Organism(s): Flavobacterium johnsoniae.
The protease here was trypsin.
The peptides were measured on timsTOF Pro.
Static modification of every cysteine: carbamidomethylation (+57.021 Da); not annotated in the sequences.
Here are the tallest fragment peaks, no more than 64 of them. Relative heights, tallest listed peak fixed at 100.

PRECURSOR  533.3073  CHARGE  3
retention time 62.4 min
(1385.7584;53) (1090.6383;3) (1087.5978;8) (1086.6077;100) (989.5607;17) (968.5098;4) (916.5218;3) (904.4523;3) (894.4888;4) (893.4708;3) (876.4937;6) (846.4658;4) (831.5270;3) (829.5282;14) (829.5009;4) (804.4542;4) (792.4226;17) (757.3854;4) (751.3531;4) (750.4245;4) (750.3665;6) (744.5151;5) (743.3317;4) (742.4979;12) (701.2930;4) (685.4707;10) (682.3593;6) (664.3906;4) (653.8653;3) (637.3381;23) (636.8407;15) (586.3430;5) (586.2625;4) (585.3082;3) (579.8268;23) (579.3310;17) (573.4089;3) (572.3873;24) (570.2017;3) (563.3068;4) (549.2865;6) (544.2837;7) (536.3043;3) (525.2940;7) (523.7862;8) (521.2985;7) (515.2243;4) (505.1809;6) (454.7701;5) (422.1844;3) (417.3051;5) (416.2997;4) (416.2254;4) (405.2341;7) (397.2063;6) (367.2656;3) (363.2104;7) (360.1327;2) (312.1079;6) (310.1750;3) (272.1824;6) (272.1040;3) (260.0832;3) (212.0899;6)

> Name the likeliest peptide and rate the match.
- VLIDAPCSGLGVLKR, secure

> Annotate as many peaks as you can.
397.2063,internal-IDAP
416.2997,y3
572.3873,y5
579.3310,y11²⁺
636.8407,y12²⁺
637.3381,y12²⁺ M+1
685.4707,y6
742.4979,y7
829.5282,y8
989.5607,y9
1086.6077,y10
1385.7584,y13

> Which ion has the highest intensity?
What appears at m/z 1086.6077 is y10, namely the last 10 residues (PCSGLGVLKR), charge 1+.